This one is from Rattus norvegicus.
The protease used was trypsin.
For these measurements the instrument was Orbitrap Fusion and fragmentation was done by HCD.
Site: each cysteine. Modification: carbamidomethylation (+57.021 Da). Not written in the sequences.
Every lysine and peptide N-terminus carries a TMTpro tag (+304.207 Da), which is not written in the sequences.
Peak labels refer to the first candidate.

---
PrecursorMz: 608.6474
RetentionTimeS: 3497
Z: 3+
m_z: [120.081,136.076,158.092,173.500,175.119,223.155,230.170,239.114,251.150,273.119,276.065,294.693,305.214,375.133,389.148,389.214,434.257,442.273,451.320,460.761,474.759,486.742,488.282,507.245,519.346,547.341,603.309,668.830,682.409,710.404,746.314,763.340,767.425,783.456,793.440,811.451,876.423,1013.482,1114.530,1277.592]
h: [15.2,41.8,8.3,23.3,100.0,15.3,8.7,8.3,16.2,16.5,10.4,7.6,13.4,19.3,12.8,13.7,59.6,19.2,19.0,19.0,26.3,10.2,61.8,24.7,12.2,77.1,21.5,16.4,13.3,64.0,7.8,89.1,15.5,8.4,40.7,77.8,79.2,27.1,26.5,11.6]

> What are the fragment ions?
- y1, 175.119
- y3, 389.214
- y4, 488.282
- y5, 603.309
- y6, 763.340
- y7, 876.423
- y8, 1013.482
- y8^2+, 507.245
- y9, 1114.530
- y10, 1277.592
- b1, 434.257
- b2, 547.341
- b3, 710.404
- b4, 811.451
- b5^2+, 474.759
- b8^2+, 668.830
- y1-NH3, 158.092
- y2-NH3, 273.119
- y6-NH3, 746.314
- b4-H2O, 793.440
- a2, 519.346
- a3, 682.409
- a4, 783.456
- internal HL-CO, 223.155
- internal TH, 239.114
- internal HL, 251.150
- internal CD, 276.065
- internal CDV, 375.133
- internal LCD, 389.148
- immonium Y, 136.076
- tag ion, 305.214

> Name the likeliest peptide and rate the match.
1. ELYTHLCDVVDR (confident, 99%)